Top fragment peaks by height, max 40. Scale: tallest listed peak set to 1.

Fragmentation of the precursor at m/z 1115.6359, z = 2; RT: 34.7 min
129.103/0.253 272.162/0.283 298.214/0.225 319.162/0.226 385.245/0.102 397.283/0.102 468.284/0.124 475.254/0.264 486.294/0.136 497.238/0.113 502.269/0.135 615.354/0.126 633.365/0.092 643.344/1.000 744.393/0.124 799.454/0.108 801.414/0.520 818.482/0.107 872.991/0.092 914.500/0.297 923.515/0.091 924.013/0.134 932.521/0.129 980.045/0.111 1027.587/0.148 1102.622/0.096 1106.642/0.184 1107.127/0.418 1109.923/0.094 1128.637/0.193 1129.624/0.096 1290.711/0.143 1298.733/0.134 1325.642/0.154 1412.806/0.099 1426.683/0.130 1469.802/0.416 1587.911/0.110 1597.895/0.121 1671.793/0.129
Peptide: TGIITFKGNGLTLLGTPAGVGDK (almost certain)
Mass error: +9.1 ppm
Bond coverage: 15 of 22
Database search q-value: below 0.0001
Residues the ladder does not order: T1-I3, G10-L11, P17-A18, G19-V20, G21-K23
Marked peaks:
* 129.103 = y1-18
* 272.162 = b3
* 319.162 = y3
* 385.245 = b4
* 468.284 = b5-18
* 475.254 = y5
* 486.294 = b5
* 497.238 = internal-PAGVGD
* 615.354 = b6-18
* 633.365 = b6
* 643.344 = y7
* 744.393 = y8
* 799.454 = y17(2+)
* 801.414 = y9
* 818.482 = b8
* 872.991 = y18(2+)
* 914.500 = y10
* 923.515 = y19(2+)
* 924.013 = y19(2+) iso1
* 932.521 = b9
* 980.045 = y20(2+)
* 1027.587 = y11
* 1102.622 = b11
* 1107.127 = precursor-17(2+)
* 1128.637 = y12
* 1298.733 = y14
* 1412.806 = b14-17
* 1469.802 = y16
* 1587.911 = b16
* 1597.895 = y17
Likely also present: ALIVYGSTTGNTEYTAETIAR, charge 2, m/z 1116.08; its peaks: b3 298.214, b4 397.283, y12 1325.642, y13 1426.683, y16 1671.793

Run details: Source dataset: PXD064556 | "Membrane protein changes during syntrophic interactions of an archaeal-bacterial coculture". Organisms in this study: Nitratidesulfovibrio vulgaris str. Hildenborough and Methanococcus maripaludis S2. Recorded for this sample: material: whole cells; medium: CCMA medium, anaerobic, 37 °C; time: stationary phase. The protease used was trypsin. Recorded with HCD fragmentation (instrument: Orbitrap Exploris 480).